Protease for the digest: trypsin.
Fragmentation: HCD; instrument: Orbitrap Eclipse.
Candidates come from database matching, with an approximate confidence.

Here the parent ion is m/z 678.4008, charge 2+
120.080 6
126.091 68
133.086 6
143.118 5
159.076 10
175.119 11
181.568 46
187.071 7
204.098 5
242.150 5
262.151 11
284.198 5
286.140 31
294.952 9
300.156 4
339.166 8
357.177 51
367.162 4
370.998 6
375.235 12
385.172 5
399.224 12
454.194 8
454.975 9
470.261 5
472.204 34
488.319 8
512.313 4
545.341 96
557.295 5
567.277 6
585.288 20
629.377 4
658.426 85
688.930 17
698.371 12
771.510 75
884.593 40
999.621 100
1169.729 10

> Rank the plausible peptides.
DAK[+42.0106]DLLIGLLSR (0.99)

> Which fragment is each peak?
175.119 -> y1 | 262.151 -> y2 | 375.235 -> y3 | 488.319 -> y4 | 545.341 -> y5 | 658.426 -> y6 | 771.510 -> y7 | 884.593 -> y8 | 999.621 -> y9 | 1169.729 -> y10 | 187.071 -> b2 | 357.177 -> b3 | 472.204 -> b4 | 585.288 -> b5 | 698.371 -> b6 | 339.166 -> b3-H2O | 454.194 -> b4-H2O | 567.277 -> b5-H2O | 159.076 -> a2 | 557.295 -> a5 | 242.150 -> AK[+42.0106] internal | 284.198 -> LIG internal | 286.140 -> K[+42.0106]D internal | 399.224 -> K[+42.0106]DL internal | 470.261 -> AK[+42.0106]DL internal | 126.091 -> imm K(ac)-NH3 | 143.118 -> imm K(ac)

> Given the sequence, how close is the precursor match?
The computed m/z is 678.3983; the error is therefore +3.7 ppm.

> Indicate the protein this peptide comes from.
Serine/threonine-protein kinase YPK1 (YPK1, P12688), residues 571 to 582.